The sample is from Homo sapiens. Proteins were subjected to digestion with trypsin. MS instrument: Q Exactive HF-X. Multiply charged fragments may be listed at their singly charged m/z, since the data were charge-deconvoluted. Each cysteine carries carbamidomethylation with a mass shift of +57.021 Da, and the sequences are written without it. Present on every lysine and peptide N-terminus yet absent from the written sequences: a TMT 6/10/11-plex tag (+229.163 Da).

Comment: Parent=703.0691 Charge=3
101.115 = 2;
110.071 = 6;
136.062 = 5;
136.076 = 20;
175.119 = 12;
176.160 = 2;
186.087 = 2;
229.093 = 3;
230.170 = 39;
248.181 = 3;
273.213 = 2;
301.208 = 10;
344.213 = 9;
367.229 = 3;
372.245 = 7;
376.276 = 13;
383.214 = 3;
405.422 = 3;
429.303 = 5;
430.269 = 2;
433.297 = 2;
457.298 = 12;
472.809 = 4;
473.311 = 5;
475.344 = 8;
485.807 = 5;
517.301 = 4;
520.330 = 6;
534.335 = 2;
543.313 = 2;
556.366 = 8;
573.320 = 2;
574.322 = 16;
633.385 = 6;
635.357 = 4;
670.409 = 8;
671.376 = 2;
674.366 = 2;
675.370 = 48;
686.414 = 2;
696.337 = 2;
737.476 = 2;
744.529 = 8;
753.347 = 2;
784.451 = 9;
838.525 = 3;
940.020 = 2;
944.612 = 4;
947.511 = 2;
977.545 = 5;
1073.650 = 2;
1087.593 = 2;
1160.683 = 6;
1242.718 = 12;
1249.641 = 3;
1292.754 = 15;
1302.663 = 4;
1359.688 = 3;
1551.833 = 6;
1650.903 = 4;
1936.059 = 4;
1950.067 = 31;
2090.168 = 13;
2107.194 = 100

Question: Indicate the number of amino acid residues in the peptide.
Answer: Residues: 14.

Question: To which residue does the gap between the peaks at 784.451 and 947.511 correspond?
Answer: A gap of 163.060 fits tyrosine (Y), residue mass 163.063.

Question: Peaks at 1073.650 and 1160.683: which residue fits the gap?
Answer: The observed gap, 87.033, agrees with the residue mass of serine (S), 87.032.

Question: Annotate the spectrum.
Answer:
175.119 → y1 +R
744.529 → y4 +IKV
944.612 → y6 +AE
472.809 → y6^2+
1073.650 → y7 +E
1160.683 → y8 +S
1551.833 → y11 +NNY
1650.903 → y12 +V
344.213 → b1 +N
457.298 → b2 +I
556.366 → b3 +V
670.409 → b4 +N
784.451 → b5 +N
947.511 → b6 +Y
429.303 → a2
2107.194 → p
136.076 → imm Y
230.170 → tag ion
473.311 → y6^2+ isotope

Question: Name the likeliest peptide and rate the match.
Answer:
1. NIVNNYSEAEIKVR, probability 99%

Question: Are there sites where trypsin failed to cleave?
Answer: The count is 1, after K12.